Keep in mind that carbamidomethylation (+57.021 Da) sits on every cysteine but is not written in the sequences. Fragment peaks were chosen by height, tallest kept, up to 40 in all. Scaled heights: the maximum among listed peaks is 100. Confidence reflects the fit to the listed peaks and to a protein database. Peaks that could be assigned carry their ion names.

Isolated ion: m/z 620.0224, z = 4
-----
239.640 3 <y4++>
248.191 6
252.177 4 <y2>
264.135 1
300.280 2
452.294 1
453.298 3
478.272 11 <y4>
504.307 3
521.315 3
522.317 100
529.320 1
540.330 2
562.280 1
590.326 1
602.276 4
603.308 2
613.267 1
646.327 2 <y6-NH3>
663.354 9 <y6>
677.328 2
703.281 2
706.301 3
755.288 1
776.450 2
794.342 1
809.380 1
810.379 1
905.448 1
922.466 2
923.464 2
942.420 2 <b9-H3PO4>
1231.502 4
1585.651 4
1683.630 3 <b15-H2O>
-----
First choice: SS(ph)PVNNHHSPGQT(ph)PTLGQPEAR(+6) - 40%; or SSPVNNHHS(ph)PGQT(ph)PTLGQPEAR(+6) - 25%; or S(ph)SPVNNHHSPGQT(ph)PTLGQPEAR(+6) - 10%; or SS(ph)PVNNHHS(ph)PGQTPTLGQPEAR(+6) - 5%
These differ only in where the modification sits.
Observed mass: 2476.060 Da

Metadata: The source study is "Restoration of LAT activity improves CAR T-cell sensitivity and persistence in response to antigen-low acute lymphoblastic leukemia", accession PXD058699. Organism: Homo sapiens. Protein cleavage by trypsin. Spectrometer: Q Exactive HF-X. Charge deconvolution was applied to those fragments whose charge was readable.